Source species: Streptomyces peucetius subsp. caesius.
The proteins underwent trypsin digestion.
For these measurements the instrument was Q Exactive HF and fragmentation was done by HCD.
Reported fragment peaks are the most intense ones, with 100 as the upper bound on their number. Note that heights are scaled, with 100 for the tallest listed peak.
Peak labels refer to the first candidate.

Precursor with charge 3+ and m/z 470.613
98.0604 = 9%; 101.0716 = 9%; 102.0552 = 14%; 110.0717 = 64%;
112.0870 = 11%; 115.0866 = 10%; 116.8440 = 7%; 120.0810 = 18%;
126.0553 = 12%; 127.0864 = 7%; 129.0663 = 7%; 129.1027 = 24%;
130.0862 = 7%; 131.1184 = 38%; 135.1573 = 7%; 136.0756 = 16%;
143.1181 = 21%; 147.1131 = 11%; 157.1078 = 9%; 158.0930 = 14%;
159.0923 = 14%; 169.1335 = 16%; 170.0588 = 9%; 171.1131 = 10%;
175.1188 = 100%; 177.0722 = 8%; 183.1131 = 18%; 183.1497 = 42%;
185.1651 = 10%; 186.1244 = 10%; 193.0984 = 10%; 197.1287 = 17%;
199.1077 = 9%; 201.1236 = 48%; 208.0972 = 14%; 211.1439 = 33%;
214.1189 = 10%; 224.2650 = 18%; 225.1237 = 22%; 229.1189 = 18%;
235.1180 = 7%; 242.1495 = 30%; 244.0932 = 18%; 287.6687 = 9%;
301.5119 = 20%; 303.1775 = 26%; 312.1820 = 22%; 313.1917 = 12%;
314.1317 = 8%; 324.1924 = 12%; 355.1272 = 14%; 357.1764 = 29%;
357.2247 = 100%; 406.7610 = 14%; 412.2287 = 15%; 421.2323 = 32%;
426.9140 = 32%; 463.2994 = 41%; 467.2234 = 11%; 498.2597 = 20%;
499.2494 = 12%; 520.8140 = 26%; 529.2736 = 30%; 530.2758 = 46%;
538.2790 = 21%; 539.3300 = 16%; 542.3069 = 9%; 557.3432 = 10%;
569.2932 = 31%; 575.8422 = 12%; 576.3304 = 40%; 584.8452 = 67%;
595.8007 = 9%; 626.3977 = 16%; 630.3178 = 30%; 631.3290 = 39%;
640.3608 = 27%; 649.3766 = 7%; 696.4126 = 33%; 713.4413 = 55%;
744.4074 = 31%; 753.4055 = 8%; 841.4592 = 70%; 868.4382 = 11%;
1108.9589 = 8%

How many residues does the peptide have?
12 amino acid residues.

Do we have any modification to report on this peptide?
No, there is none to report.

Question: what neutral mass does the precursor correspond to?
1408.817 Da, the result of (m/z minus 1.00728) times 3.

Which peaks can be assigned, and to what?
y1+ +R 175.12
y6+ 713.44
y6++ 357.22
y7++ +V 406.76
y8++ +L 463.30
y9++ +D 520.81
y10++ +Q 584.85
b2+ +IQ 242.15
y1-H2O+ 157.11
y1-NH3+ 158.09
y6-NH3+ 696.41
y10-H2O++ 575.84
y10-NH3++ 576.33
y11-NH3++ 640.36
b2-NH3+ 225.12
b4-H2O+ 467.22
internal QDL 357.18
internal PVSVR 539.33
Imm-Q 101.07
Imm-R-NH3 112.09

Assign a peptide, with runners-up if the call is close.
IQQDLVPVSVRR 99%

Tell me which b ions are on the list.
b2.

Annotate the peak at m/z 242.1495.
Peak m/z 242.1495 -> b2+: the first 2 residues (IQ), charge 1+.

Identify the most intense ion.
m/z 175.1188 is labelled y1+, which refers to the last residue (R), charge 1+.

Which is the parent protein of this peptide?
Acetyl-CoA C-acyltransferase (OGH68_29140, A0ABY6IDP4), residues 193 to 204.